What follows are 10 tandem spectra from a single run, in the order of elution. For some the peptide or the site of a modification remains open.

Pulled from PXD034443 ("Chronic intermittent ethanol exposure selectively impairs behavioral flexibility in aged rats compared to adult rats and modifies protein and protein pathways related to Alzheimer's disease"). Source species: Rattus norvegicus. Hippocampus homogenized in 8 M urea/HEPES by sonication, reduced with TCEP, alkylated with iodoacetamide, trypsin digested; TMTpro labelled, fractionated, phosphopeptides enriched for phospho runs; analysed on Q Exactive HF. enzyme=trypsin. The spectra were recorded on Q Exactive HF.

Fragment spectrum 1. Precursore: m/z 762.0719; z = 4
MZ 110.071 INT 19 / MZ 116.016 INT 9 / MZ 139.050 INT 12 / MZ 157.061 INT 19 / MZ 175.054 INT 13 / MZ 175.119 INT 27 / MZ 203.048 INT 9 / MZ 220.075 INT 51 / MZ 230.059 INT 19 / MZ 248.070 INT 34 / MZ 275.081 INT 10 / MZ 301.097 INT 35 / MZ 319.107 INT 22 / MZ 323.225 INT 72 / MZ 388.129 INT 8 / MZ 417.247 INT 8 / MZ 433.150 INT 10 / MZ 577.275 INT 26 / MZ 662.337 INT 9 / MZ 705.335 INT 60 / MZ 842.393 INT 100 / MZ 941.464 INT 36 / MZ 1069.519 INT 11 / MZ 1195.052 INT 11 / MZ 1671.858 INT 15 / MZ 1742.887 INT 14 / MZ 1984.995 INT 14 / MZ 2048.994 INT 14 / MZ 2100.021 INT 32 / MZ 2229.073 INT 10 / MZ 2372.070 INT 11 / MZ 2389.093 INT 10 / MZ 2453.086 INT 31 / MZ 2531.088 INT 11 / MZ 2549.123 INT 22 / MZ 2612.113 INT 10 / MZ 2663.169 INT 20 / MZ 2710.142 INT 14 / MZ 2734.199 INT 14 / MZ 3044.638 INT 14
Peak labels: Imm-H = 110.071, y1 = 175.119, y3 = 417.247, SANC(+57.02) internal = 433.150, y4 = 577.275, y5 = 705.335, y6 = 842.393, y7 = 941.464, y8 = 1069.519
Best match: (+304.21)-C(+57.02)SANC(+57.02)C(+57.02)EDNQASM(+15.99)QQVHQC(+57.02)IER
Conf.: fairly high
Molecular formula: C110[13C]7H190N38[15N]2O45S5
Error: -0.1 ppm
Intensity explained: 34%
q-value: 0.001
Order not fixed by the main ion series: C1-Q14, I20-E21

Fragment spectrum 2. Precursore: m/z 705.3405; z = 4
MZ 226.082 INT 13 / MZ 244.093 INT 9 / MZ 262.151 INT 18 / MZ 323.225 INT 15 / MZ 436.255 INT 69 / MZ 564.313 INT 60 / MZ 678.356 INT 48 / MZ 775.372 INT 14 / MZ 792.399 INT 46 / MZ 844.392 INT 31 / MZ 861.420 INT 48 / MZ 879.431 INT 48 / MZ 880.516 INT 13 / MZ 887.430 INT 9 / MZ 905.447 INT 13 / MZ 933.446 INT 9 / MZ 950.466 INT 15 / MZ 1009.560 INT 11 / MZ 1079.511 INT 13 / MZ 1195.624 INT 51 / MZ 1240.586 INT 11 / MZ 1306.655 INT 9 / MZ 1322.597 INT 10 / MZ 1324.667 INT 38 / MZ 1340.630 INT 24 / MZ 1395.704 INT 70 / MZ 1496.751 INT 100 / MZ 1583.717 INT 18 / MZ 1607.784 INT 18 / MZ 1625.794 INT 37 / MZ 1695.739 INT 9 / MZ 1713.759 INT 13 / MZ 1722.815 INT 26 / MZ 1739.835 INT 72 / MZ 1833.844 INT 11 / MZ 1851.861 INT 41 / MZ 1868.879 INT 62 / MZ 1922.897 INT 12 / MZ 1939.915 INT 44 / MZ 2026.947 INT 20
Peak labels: EN-H2O internal = 226.082, EN internal = 244.093, y2 = 262.151, b1 = 436.255, b2 = 564.313, b3 = 678.356, b4-NH3 = 775.372, b4 = 792.399, b5-H2O = 861.420, b5 = 879.431, y5 = 880.516, b6-NH3 = 933.446, b6 = 950.466, y6 = 1009.560, b7 = 1079.511, y8 = 1195.624, y9-H2O = 1306.655, b9 = 1322.597, y9 = 1324.667, y10 = 1395.704, y11 = 1496.751, y12-H2O = 1607.784, y12 = 1625.794, y13-NH3 = 1722.815, y13 = 1739.835, y14-NH3 = 1851.861, y14 = 1868.879, y15-NH3 = 1922.897, y15 = 1939.915, y16 = 2026.947
Best match: (+304.21)-MQNNSAENETAEGEEK(+304.21)GESR
Conf.: high
Molecular formula: C100[13C]14H186N30[15N]4O46S
Error: -0.1 ppm
Intensity explained: 87%
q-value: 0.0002
Order not fixed by the main ion series: G13-E14, K16-E18, S19-R20

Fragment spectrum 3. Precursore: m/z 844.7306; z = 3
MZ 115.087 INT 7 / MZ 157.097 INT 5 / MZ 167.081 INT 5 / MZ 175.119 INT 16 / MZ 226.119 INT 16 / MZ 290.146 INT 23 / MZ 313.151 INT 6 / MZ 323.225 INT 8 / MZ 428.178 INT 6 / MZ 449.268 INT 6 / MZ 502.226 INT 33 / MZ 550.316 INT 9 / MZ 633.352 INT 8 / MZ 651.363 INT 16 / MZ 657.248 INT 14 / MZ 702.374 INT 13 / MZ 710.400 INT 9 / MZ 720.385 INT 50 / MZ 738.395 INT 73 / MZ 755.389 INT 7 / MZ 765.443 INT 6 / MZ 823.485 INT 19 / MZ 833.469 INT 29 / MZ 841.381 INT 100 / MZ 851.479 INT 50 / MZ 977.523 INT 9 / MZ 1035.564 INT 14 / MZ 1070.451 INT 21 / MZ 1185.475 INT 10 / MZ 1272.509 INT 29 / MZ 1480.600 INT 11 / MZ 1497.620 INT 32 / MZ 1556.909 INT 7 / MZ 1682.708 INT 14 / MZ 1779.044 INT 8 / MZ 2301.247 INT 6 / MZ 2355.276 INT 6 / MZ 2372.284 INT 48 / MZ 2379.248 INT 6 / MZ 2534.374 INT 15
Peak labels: y1 = 175.119, PQ internal = 226.119, y2 = 290.146, SPQ internal = 313.151, PQSD internal = 428.178, b2 = 449.268, y4 = 502.226, b3 = 550.316, b4-H2O = 633.352, b4 = 651.363, a5 = 710.400, b5-H2O = 720.385, b5 = 738.395, a6 = 823.485, b6-H2O = 833.469, y7 = 841.381, b6 = 851.479, b8 = 1035.564, y10 = 1070.451, y11 = 1185.475, y12 = 1272.509, y14-NH3 = 1480.600, y14 = 1497.620
Best match: (+304.21)-GSTTSIPSPQSDGGDPNQPDDR
Conf.: high
Molecular formula: C96[13C]7H163N29[15N]2O43
Error: +0.1 ppm
Intensity explained: 76%
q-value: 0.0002
Order not fixed by the main ion series: G1-S2, P7-S8, P9-Q10, G13-D15, P16-Q18, P19-D20

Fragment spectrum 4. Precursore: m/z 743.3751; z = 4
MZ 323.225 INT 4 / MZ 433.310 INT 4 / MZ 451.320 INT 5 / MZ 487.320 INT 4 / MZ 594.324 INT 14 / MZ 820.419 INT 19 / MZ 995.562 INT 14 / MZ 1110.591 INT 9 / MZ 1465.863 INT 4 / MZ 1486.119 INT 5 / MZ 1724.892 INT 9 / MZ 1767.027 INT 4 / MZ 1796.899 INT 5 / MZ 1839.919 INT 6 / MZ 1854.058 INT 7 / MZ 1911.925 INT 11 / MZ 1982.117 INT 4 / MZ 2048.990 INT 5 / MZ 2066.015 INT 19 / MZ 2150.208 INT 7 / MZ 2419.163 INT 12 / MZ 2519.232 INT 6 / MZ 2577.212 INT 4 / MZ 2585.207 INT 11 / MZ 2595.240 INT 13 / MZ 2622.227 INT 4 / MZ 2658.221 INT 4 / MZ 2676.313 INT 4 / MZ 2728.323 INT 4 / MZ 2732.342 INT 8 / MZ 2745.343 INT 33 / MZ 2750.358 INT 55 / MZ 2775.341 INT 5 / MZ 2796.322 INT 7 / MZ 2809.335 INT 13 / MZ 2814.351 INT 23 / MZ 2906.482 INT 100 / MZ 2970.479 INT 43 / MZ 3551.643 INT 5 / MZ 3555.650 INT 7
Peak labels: b2-CH4SO = 487.320, y5 = 995.562, y6 = 1110.591, y11 = 1724.892, b13-CH4SO = 1796.899, y12 = 1839.919, b14-CH4SO = 1911.925, y14-NH3 = 2048.990, y14 = 2066.015, y18 = 2519.232, precursor = 2970.479
Best match: (+304.21)-M(+15.99)VPQEPEDRLETDDQEMK(+304.21)R
Conf.: fairly high
Molecular formula: C111[13C]14H206N30[15N]4O44S2
Error: -0.2 ppm
Intensity explained: 25%
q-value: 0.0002
Order not fixed by the main ion series: V2-E5, P6-E7, R9-D13, Q15-R19

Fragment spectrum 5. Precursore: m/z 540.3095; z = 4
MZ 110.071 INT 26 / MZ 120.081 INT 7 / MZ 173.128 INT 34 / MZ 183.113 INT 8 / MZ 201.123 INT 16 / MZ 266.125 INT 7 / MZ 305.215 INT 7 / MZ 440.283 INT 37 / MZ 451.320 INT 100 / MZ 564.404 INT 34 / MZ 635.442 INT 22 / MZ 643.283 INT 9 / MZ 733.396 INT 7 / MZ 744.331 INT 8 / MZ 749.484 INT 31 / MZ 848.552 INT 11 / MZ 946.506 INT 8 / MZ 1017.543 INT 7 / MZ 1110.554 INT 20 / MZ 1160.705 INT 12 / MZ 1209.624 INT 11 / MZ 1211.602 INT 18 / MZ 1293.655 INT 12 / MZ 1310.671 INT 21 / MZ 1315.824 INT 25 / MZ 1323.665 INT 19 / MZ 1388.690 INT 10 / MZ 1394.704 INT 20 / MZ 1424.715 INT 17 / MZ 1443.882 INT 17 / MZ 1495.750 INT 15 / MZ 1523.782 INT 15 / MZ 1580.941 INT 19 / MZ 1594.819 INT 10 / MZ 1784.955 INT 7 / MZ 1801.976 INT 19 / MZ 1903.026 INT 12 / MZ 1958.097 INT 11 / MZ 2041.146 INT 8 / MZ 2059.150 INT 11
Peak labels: Imm-H = 110.071, Imm-F = 120.081, HQ internal = 266.125, intact tag = 305.215, y1 = 451.320, y2 = 564.404, y3 = 635.442, y4 = 749.484, y5 = 848.552, b8-NH3 = 1293.655, b8 = 1310.671, b10 = 1523.782, b11 = 1594.819
Best match: (+304.21)-VTTFEHQYVNAIK(+304.21)
Conf.: fairly high
Molecular formula: C87[13C]14H158N20[15N]4O27
Error: +0.4 ppm
Intensity explained: 43%
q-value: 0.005
Order not fixed by the main ion series: V1-Y8

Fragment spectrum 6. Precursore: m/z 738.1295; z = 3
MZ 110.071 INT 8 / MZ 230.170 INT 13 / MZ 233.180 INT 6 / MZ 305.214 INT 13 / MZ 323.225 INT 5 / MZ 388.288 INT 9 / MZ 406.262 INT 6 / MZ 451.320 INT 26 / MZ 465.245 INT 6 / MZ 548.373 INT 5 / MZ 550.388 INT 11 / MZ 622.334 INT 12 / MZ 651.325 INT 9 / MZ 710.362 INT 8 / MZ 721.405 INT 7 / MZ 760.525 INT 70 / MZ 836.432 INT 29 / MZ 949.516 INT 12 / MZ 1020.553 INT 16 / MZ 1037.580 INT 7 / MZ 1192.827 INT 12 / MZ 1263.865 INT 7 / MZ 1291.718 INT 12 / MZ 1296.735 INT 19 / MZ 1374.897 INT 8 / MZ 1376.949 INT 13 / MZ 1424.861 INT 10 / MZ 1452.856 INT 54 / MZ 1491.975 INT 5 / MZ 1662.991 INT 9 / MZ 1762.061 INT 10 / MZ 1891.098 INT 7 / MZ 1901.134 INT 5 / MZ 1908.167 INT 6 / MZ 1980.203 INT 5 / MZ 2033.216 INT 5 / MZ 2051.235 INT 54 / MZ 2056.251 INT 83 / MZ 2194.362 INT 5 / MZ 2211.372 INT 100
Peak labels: intact tag = 305.214, b1 = 406.262, y1 = 451.320, y2 = 550.388, b3 = 622.334, b4 = 721.405, y4 = 760.525, b5 = 836.432, b6 = 949.516, b7 = 1020.553, y5 = 1192.827, y6 = 1263.865, y7 = 1376.949, a8 = 1424.861, b8 = 1452.856, y8 = 1491.975, b10 = 1662.991, b11 = 1762.061
Best match: (+304.21)-TSEVDLAK(+304.21)PLVK(+304.21)
Conf.: high
Molecular formula: C82[13C]21H177N17[15N]6O28
Error: +0.3 ppm
Intensity explained: 46%
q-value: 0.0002
Order not fixed by the main ion series: S2-E3, P9-L10

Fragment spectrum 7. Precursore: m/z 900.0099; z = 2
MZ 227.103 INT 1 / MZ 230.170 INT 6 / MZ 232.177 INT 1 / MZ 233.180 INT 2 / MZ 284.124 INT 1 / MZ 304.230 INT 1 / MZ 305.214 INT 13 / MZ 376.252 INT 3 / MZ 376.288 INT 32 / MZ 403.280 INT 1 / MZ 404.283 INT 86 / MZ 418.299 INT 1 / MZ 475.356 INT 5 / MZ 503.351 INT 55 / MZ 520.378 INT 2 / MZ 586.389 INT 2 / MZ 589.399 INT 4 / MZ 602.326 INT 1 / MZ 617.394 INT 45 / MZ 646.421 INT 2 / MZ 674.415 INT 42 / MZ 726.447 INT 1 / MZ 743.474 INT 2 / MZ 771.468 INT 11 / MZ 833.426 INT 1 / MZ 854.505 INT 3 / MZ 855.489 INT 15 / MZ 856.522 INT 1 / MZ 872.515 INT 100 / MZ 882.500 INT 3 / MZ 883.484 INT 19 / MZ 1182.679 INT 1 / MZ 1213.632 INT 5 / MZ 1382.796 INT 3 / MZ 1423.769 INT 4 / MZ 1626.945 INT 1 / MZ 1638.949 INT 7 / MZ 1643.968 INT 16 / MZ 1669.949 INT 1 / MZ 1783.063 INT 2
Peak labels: intact tag = 305.214, b1 = 376.252, b3 = 586.389, y7 = 833.426, y11 = 1213.632, y13 = 1423.769
Best match: (+304.21)-APLPPSVPSQFQAR
Conf.: low

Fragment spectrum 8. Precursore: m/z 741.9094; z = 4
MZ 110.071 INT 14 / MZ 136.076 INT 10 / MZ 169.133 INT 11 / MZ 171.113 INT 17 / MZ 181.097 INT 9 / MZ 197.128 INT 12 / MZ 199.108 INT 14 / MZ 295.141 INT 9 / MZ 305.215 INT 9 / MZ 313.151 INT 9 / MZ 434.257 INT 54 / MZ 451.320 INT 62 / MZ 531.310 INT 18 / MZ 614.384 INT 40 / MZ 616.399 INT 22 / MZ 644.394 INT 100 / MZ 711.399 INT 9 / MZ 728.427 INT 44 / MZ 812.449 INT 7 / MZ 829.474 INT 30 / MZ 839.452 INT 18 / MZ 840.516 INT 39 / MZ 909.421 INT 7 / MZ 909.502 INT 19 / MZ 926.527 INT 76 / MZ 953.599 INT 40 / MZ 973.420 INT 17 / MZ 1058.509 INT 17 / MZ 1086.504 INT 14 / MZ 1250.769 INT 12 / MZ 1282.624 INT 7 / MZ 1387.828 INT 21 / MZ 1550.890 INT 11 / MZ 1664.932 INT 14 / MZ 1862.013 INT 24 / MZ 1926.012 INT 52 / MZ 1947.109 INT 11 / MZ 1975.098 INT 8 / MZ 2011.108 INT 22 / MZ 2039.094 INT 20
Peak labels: Imm-H = 110.071, Imm-Y = 136.076, PV-CO internal = 169.133, GI internal = 171.113, PT-H2O internal = 181.097, PV internal = 197.128, PT internal = 199.108, PTN-H2O internal = 295.141, intact tag = 305.215, PTN internal = 313.151, b1 = 434.257, y1 = 451.320, b2 = 531.310, y2 = 614.384, a3 = 616.399, b3 = 644.394, y3-NH3 = 711.399, y3 = 728.427, y4-NH3 = 812.449, y4 = 829.474, b5 = 840.516, y5-NH3 = 909.502, y5 = 926.527, b6 = 953.599, b9 = 1250.769, b10 = 1387.828, b11 = 1550.890, b12 = 1664.932, b15-CH4SO = 1862.013, b15 = 1926.012, b16-CH4SO = 1975.098, a16 = 2011.108, b16 = 2039.094
Best match: (+304.21)-EPIPVLPTVHYNM(+15.99)GGIPTNYK(+304.21)
Conf.: high
Molecular formula: C124[13C]14H216N28[15N]4O37S
Error: +0.3 ppm
Intensity explained: 90%
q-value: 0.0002
Order not fixed by the main ion series: P4-V5, P7-V9, M13-G15

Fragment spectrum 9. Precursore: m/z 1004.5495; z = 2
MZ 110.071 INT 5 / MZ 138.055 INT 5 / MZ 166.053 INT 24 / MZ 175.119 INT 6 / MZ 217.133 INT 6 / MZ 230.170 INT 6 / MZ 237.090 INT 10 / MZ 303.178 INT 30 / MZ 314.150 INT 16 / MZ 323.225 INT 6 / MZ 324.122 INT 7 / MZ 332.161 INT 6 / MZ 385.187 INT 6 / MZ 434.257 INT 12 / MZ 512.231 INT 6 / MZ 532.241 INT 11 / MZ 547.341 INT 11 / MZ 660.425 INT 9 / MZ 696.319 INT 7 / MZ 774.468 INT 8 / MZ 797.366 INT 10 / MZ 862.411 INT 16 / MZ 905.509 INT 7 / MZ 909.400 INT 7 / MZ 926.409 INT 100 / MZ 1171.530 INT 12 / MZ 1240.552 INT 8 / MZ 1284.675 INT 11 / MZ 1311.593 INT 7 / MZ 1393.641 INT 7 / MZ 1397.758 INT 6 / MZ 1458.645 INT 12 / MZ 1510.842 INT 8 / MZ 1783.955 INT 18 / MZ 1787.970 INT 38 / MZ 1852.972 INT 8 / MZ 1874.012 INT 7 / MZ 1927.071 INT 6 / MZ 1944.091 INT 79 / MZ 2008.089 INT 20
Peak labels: y1 = 175.119, y2 = 303.178, b1 = 434.257, b2 = 547.341, b3 = 660.425, b4 = 774.468, b5 = 905.509, y11-CH4SO = 1284.675, y12-CH4SO = 1397.758, y13-CH4SO = 1510.842, precursor = 2008.089
Best match: (+304.21)-ELINMM(+15.99)LLVNVDQR
Conf.: fairly high
Molecular formula: C80[13C]7H151N21[15N]2O26S2
Error: +1.3 ppm
Intensity explained: 22%
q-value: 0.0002
Order not fixed by the main ion series: M6-D12

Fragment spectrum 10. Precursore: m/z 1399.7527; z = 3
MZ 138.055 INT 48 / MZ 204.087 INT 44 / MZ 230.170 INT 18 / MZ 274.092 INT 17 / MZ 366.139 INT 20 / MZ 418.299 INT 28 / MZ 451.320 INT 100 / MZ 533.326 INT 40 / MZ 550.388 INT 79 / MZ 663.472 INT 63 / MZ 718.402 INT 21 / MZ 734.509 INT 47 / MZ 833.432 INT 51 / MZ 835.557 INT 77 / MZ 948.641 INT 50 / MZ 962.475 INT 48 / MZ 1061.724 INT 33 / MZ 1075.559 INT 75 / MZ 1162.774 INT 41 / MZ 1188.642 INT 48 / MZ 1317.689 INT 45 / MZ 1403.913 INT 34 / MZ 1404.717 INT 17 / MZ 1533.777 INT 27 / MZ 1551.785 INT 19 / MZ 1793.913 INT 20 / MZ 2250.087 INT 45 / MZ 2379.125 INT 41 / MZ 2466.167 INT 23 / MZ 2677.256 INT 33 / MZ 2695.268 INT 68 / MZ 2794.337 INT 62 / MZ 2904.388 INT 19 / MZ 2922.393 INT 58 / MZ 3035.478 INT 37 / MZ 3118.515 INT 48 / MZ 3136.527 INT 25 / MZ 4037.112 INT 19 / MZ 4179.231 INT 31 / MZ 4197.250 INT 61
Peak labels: b1 = 418.299, y1 = 451.320, b2 = 533.326, y2 = 550.388, y3 = 663.472, b4 = 718.402, y4 = 734.509, b5 = 833.432, y5 = 835.557, y6 = 948.641, b6 = 962.475, y7 = 1061.724, b7 = 1075.559, y8 = 1162.774, b8 = 1188.642, b9 = 1317.689, y10 = 1403.913, b10 = 1404.717, b11-H2O = 1533.777, b11 = 1551.785, b13 = 1793.913, b17 = 2250.087, b18 = 2379.125, b19 = 2466.167, b21-H2O = 2677.256, b21 = 2695.268, b22 = 2794.337, b23-H2O = 2904.388, b23 = 2922.393, b24 = 3035.478, b25-H2O = 3118.515, b25 = 3136.527, precursor = 4197.250
Best match: (+304.21)-IDNADELLESFLEGFHDESTQVQLTLLTAIVK(+304.21)
Conf.: high
Molecular formula: C176[13C]14H304N40[15N]4O61
Error: -0.6 ppm
Intensity explained: 88%
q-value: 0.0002
Order not fixed by the main ion series: N3-A4, L12-E13, G14-D17, T20-Q21